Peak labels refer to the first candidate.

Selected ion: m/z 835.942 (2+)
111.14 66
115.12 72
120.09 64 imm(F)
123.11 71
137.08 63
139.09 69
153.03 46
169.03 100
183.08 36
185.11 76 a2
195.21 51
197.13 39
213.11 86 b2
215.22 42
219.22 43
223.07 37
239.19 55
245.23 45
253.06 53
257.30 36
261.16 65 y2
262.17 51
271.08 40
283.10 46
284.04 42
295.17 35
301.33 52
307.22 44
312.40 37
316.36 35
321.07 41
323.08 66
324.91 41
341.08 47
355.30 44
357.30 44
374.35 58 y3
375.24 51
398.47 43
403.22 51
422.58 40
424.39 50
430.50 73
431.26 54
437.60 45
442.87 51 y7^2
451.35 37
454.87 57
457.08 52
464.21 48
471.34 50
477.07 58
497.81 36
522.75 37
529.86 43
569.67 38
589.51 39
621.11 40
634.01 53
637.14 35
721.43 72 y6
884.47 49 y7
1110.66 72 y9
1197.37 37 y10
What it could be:
- VLFNSPEYSFLLNK (prob. 0.99)
Modifications: none
Calculated mass: 1669.8716 Da
Share of listed intensity explained: 19%
Cleavages seen: 7 of 13
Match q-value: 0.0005
From protein: Phosphate acetyltransferase (pta, P57273)
Protein positions: 76-89

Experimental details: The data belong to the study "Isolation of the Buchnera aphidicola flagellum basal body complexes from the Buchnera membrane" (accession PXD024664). The specimen is from Buchnera aphidicola str. APS (Acyrthosiphon pisum). Sample conditions: strain: APS (symbiont of Acyrthosiphon pisum); material: Buchnera cells isolated from pea aphids; host: Acyrthosiphon pisum line LSR1, 4th instar. The digestion used trypsin. Mass spectrometer: Orbitrap Fusion. Expect fragment mass errors of up to 0.5 m/z.